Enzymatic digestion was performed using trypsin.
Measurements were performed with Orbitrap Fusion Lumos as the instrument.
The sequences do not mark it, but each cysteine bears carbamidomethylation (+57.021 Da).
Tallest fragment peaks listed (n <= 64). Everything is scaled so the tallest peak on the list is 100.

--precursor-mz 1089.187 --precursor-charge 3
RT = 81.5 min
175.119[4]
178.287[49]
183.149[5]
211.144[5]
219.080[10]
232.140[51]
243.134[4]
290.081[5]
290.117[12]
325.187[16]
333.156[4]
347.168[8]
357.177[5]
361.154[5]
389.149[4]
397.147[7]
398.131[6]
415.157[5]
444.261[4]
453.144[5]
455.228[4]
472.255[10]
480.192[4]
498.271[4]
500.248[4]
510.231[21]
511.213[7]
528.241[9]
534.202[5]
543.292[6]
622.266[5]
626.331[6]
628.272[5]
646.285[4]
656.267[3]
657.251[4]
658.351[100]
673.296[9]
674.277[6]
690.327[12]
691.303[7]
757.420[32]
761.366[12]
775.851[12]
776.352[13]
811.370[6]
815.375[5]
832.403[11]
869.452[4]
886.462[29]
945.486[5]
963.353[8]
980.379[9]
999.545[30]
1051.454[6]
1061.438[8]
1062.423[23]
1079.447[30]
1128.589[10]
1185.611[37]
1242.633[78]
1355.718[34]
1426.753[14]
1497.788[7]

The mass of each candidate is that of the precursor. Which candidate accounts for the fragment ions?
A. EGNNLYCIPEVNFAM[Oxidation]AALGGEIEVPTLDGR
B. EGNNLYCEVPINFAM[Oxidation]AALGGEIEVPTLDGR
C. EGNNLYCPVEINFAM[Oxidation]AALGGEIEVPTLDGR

Answer: B
The b and y ion matches total 16 for A, 18 for B and 16 for C.

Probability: 0.99
Peak annotations: y1 at 175.119; y2 at 232.140; y3 at 347.168; y6 at 658.351; y7 at 757.420; y8 at 886.462; y9 at 999.545; y10 at 1128.589; y11 at 1185.611; y12 at 1242.633; y13 at 1355.718; y14 at 1426.753; y15 at 1497.788; b4 at 415.157; b5 at 528.241; b6 at 691.303; b8 at 980.379; b9 at 1079.447; y5-H2O at 543.292; b4-H2O at 397.147; b4-NH3 at 398.131; b5-H2O at 510.231; b5-NH3 at 511.213; b6-H2O at 673.296; b6-NH3 at 674.277; b8-NH3 at 963.353; b9-H2O at 1061.438; b9-NH3 at 1062.423; a5 at 500.248; a9 at 1051.454; internal PI-CO at 183.149; internal PI at 211.144; internal AM[Oxidation] at 219.080; internal EI at 243.134; internal CE at 290.081; internal AM[Oxidation]A at 290.117; internal PIN at 325.187; internal NFA at 333.156; internal LGGE at 357.177; internal AM[Oxidation]AA at 361.154; internal CEV at 389.149; internal YCE at 453.144; internal PINF at 472.255; internal NFAM[Oxidation] at 480.192; internal PINFAM[Oxidation] at 690.327